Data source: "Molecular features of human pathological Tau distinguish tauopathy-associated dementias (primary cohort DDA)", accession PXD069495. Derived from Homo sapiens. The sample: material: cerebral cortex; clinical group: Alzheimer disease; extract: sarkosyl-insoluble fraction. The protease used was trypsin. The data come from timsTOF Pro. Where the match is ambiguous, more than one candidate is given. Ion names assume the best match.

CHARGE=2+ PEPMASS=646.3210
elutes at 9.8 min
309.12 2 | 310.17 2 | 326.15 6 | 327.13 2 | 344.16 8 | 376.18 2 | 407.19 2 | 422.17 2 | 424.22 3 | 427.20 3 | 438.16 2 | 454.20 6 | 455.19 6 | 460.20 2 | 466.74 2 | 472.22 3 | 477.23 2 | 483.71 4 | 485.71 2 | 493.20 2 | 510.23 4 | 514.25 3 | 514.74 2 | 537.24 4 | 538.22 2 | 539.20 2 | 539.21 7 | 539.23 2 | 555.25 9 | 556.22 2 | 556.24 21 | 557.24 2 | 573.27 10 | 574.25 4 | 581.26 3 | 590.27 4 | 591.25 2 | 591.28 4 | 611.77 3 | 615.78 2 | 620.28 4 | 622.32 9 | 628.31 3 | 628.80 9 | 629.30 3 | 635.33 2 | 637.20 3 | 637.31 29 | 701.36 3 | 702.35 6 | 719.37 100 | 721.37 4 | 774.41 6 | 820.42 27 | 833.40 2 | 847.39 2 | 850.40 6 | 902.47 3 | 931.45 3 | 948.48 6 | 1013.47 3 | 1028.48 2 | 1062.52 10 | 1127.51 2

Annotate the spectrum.
326.15: b(3)-18 | 327.13: b(3)-17 | 344.16: b(3) | 407.19: y(3)-17 | 424.22: y(3) | 454.20: b(4)-18 | 455.19: b(4)-17 | 472.22: b(4) | 555.25: b(5)-18 | 556.24: b(5)-17 | 573.27: b(5) | 622.32: y(5) | 637.31: precursor-18(2+) | 701.36: y(6)-18 | 702.35: y(6)-17 | 719.37: y(6) | 820.42: y(7) | 850.40: b(8)-18 | 931.45: y(8)-17 | 948.48: y(8) | 1013.47: b(9)-18 | 1062.52: y(9) | 1127.51: b(10)-18

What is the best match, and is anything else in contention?
QTNQTPPTYNK
How sure: 99%

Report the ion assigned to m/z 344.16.
Ion: b(3). m/z: 344.16. Corresponds to the first 3 residues (QTN), charge 1+.

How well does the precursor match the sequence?
By calculation the m/z is 646.3175, which means an error of +5.4 ppm.

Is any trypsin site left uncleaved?
None were missed.

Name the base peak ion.
The signal at m/z 719.37 corresponds to y(6), namely the last 6 residues (PPTYNK), charge 1+.